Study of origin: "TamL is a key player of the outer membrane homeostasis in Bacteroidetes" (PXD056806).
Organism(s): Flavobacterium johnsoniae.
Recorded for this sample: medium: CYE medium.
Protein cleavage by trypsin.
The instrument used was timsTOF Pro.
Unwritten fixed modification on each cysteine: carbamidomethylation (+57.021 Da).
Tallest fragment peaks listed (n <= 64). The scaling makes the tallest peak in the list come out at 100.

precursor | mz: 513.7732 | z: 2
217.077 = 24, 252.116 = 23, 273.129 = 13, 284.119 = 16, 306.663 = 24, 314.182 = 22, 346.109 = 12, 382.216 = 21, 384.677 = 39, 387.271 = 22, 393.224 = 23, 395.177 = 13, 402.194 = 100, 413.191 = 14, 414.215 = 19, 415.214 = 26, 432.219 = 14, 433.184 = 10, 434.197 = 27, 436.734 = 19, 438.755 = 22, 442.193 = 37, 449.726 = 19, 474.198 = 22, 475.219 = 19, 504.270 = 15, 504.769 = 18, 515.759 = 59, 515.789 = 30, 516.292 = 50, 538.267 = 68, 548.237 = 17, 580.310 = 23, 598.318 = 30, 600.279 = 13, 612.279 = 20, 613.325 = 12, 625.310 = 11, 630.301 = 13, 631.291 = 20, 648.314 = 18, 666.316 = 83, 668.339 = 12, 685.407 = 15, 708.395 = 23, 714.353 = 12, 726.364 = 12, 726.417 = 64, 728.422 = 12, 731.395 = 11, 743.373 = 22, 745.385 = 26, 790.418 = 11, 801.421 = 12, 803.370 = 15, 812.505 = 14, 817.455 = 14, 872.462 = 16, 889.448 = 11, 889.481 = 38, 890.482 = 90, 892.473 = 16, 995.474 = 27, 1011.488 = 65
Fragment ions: y6 726.417; y7 889.481; b3 414.215; b6 743.373; y7-NH3 872.462; y7-NH3++ 436.734; b5-H2O 612.279; prec-H2O++ 504.769
Hits:
1) HYISEIHK | confident, 98%
Modified residues: none | Molecular formula: C47H71N13O13 | Precursor error: +2.4 ppm | Bonds covered: 4 of 7 | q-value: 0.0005 | Organism: Flavobacterium johnsoniae | Precursor neutral mass: 1025.532 Da | Order taken from the database: S4-I6, H7-K8